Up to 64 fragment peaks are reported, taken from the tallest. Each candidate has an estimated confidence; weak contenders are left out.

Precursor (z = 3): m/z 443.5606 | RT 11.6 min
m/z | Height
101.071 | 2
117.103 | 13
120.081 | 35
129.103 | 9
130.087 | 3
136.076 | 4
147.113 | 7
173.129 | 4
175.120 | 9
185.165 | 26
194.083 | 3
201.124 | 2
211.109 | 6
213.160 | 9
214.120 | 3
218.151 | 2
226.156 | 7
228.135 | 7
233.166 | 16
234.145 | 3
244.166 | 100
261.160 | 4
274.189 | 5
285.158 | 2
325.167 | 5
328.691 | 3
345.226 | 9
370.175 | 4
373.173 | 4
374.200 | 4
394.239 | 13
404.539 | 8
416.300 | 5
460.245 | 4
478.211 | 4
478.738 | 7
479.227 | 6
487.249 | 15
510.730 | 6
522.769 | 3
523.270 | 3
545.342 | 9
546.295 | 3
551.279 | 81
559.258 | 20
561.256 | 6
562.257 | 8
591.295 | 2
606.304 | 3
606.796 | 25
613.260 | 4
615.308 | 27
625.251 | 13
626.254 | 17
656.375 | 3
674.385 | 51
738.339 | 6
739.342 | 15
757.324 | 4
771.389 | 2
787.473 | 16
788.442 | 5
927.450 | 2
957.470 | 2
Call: VQGAPERMDAVR
Conf.: probable, 90%
Mods: none
Formula: C54H93N19O18S
Calculated mass: 1327.6667 Da
Matched intensity: 30%
Bond coverage: 9 of 11
From protein: Uncharacterized protein (DVU_1005, Q72DC4)
Position in protein: 355-366
Protein's organism: Nitratidesulfovibrio vulgaris
Precursor neutral mass: 1327.660 Da
Assignments: 551.28 y10^2 | 615.31 y11^2 | 606.80 y11-NH3^2 | 487.25 y8^2 | 175.12 y1 | 345.23 y3 | 478.74 y8-NH3^2 | 228.14 b2 | 211.11 b2-NH3 | 274.19 y2 | 374.20 y6^2 | 523.27 y9^2 M+1 | 522.77 y9^2 | 606.30 y11-H2O^2 | 285.16 b3 | 591.30 y5 | 101.07 Q immonium

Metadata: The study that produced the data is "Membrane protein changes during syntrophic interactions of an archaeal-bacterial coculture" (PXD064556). The study's record names Nitratidesulfovibrio vulgaris str. Hildenborough and Methanococcus maripaludis S2. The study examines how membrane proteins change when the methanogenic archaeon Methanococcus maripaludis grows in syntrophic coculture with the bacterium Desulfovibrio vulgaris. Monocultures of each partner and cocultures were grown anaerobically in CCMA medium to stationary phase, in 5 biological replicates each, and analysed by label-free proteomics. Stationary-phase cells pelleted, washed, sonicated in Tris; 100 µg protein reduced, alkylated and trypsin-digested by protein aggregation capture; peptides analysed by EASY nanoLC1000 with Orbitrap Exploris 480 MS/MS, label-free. Conditions of this sample: material: whole cells; medium: CCMA medium, anaerobic, 37 °C; time: stationary phase. Peptides were produced with trypsin as the protease. Data were collected with HCD fragmentation on Orbitrap Exploris 480.